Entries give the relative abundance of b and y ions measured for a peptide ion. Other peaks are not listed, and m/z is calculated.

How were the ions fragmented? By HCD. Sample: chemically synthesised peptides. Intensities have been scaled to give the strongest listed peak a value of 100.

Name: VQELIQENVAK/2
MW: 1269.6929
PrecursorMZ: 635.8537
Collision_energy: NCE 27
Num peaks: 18
147.11 6 y1
218.15 12 y2
228.13 100 b2
317.22 4 y3
357.18 52 b3
401.23 3 y7++
431.26 12 y4
470.26 21 b4
560.30 17 y5
583.34 5 b5
586.32 10 y10++
688.36 45 y6
711.40 1 b6
801.45 45 y7
914.53 33 y8
1043.57 86 y9
1053.56 1 b9
1171.63 2 y10

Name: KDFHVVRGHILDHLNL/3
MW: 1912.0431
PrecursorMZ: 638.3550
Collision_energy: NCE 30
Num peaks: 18
132.10 12 y1
244.13 12 b2
246.14 29 y2
391.20 6 b3
496.29 6 y4
528.26 6 b4
538.79 6 b9++
595.33 100 b10++
627.32 9 b5
643.87 6 y11++
651.88 9 b11++
693.40 6 y12++
709.39 59 b12++
761.93 9 y13++
777.92 71 b13++
834.46 32 b14++
835.47 21 y14++
892.98 15 y15++

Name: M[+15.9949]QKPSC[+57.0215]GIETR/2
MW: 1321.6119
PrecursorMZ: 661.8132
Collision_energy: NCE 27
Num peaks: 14
175.12 2 y1
276.10 30 b2
276.17 13 y2
404.20 16 b3
405.21 4 y3
460.22 8 y8++
524.27 20 y9++
575.31 3 y5
588.30 2 y10++
735.35 2 y6
822.38 3 y7
918.42 2 b8
919.43 100 y8
1047.53 15 y9

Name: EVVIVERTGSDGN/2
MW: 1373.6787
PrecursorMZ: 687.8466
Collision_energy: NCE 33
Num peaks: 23
133.06 14 y1
190.08 9 y2
229.12 100 b2
305.11 4 y3
328.19 58 b3
392.14 2 y4
441.27 13 b4
449.16 2 y5
467.71 2 y9++
524.26 1 y10++
540.34 2 b5
550.21 5 y6
706.31 17 y7
825.48 6 b7
835.35 46 y8
926.53 2 b8
934.42 91 y9
983.55 3 b9
1047.51 58 y10
1070.58 2 b10
1146.57 31 y11
1185.61 4 b11
1242.63 2 b12

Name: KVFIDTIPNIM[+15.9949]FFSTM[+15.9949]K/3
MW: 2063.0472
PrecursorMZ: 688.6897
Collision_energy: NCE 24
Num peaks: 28
147.11 2 y1
228.17 1 b2
294.15 2 y2
388.69 2 y6++
395.20 3 y3
457.77 1 b8++
462.20 9 y7++
482.23 13 y4
488.32 4 b4
514.79 4 b9++
518.75 13 y8++
571.33 9 b10++
603.35 4 b5
624.29 100 y10++
629.30 14 y5
644.85 7 b11++
680.84 3 y11++
704.40 20 b6
718.39 2 b12++
776.36 29 y6
817.48 63 b7
923.40 24 y7
1028.58 20 b9
1036.48 5 y8
1141.66 5 b10
1150.53 3 y9
1247.58 11 y10
1288.70 1 b11

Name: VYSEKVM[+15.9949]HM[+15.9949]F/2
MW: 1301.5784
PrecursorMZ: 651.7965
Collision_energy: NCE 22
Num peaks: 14
166.09 9 y1
263.14 37 b2
313.12 25 y2
450.18 21 y3
495.74 15 b8++
520.73 57 y8++
569.26 100 b9++
597.22 11 y4
602.26 47 y9++
824.38 15 y6
853.41 23 b7
953.42 15 y7
990.47 30 b8
1040.45 69 y8

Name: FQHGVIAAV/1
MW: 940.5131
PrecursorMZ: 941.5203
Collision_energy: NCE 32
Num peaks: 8
189.12 1 y2
413.19 45 b3
470.21 54 b4
569.28 100 b5
666.39 29 y7
682.37 50 b6
753.40 35 b7
824.44 20 b8

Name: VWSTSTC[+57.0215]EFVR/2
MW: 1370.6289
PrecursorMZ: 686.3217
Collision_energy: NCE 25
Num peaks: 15
175.12 5 y1
274.19 3 y2
286.15 61 b2
373.19 8 b3
421.26 3 y3
474.23 1 b4
543.75 1 y9++
550.30 3 y4
636.79 11 y10++
710.33 8 y5
811.38 12 y6
898.41 18 y7
999.46 20 y8
1086.49 100 y9
1272.57 2 y10

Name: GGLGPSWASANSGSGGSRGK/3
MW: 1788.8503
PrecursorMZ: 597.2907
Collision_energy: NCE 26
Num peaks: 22
228.13 9 b3
285.16 19 b4
324.67 2 y7++
353.19 2 y8++
396.70 3 y9++
453.72 3 y10++
469.24 3 b6
489.24 3 y11++
532.76 14 y12++
561.31 4 y6
568.28 32 y13++
648.34 4 y7
655.32 2 b7
661.32 23 y14++
704.83 14 y15++
726.36 2 b8
753.36 100 y16++
781.87 90 y17++
792.40 3 y9
838.41 3 y18++
906.44 2 y10
1064.51 3 y12